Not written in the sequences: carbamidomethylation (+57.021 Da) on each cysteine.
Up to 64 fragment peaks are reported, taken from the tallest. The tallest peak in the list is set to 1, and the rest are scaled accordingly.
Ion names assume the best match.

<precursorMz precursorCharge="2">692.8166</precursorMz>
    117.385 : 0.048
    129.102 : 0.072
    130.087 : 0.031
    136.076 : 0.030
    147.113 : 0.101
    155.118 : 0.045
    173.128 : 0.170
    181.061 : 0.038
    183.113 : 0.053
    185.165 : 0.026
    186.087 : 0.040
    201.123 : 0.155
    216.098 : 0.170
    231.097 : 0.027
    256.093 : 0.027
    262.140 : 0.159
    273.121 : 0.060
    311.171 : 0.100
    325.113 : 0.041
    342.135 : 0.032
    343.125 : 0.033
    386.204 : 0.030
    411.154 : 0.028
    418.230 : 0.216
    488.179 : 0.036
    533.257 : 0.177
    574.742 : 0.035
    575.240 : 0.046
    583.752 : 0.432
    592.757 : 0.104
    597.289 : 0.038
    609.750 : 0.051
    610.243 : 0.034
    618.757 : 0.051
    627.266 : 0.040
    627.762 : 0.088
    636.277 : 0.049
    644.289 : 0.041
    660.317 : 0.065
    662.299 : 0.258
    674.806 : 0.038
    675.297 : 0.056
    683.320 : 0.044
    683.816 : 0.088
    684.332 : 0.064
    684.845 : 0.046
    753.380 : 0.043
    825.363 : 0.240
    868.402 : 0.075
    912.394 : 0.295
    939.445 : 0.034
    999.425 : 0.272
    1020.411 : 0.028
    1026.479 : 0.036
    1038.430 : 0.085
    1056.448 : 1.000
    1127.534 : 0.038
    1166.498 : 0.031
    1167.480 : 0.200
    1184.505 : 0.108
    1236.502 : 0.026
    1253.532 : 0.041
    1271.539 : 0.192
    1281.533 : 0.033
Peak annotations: 147.113 [y_1 +K] | 262.140 [y_2 +D] | 418.230 [y_4 +GV] | 533.257 [y_5 +D] | 662.299 [y_6 +E] | 825.363 [y_7 +Y] | 912.394 [y_8 +S] | 999.425 [y_9 +S] | 1056.448 [y_10 +G] | 1184.505 [y_11 +Q] | 592.757 [y_11 2+] | 1271.539 [y_12 +S] | 636.277 [y_12 2+] | 201.123 [b_2 +LS] | 386.204 [b_4 +QG] | 129.102 [y_1-H2O] | 130.087 [y_1-NH3] | 644.289 [y_6-H2O] | 1038.430 [y_10-H2O] | 1166.498 [y_11-H2O] | 1167.480 [y_11-NH3] | 583.752 [y_11-H2O 2+] | 1253.532 [y_12-H2O] | 627.266 [y_12-H2O 2+] | 627.762 [y_12-NH3 2+] | 183.113 [b_2-H2O] | 311.171 [b_3-H2O] | 173.128 [a_2] | 683.816 [precursor-H2O 2+] | 186.087 [int. QG] | 216.098 [int. SQ] | 273.121 [int. SQG] | 136.076 [immonium Y]
Matches:
- LSQGSSYEDGVDK, confident
Monoisotopic mass: 1383.6154 Da | Error: +2.3 ppm | Intensity explained: 80% | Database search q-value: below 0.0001 | Residues the ladder does not order: G10-V11

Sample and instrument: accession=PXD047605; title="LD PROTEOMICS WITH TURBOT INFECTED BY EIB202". Source species: Scophthalmus maximus. Proteins were digested with trypsin. For these measurements the instrument was Q Exactive HF and fragmentation was done by HCD.